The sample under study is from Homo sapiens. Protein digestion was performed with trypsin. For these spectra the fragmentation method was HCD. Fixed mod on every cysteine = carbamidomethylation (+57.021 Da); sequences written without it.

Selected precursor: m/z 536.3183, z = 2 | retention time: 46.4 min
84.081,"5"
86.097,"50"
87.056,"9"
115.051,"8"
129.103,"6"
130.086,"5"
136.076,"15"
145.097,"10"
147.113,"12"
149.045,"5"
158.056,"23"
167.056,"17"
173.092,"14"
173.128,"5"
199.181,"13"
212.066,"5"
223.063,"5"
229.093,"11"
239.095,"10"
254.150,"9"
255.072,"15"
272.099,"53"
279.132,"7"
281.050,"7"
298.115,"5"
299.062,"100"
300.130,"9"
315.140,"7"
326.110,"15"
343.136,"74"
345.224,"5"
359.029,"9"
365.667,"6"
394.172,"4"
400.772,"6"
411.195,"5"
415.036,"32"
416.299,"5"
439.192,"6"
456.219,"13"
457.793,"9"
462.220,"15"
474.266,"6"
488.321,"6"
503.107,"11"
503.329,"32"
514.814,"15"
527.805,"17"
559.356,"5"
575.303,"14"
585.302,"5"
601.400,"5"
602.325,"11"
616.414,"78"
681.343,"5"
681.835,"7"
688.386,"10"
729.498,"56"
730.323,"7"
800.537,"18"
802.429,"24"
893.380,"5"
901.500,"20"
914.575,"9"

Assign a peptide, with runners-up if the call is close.
[Carbamyl]-NNAIISLRK (0.99)

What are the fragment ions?
imm(K-NH3) = 84.08 | imm(L/I) = 86.10 | imm(N) = 87.06 | y1-H2O = 129.10 | y1-NH3 = 130.09 | y1 = 147.11 | b1 = 158.06 | b2-NH3 = 255.07 | b2 = 272.10 | a3 = 315.14 | b3-NH3 = 326.11 | b3 = 343.14 | y7(2+) = 400.77 | y3 = 416.30 | b4-NH3 = 439.19 | b4 = 456.22 | y8(2+) = 457.79 | y4 = 503.33 | prec-NH3(2+) = 527.81 | y5 = 616.41 | y6 = 729.50 | y7 = 800.54 | y8 = 914.58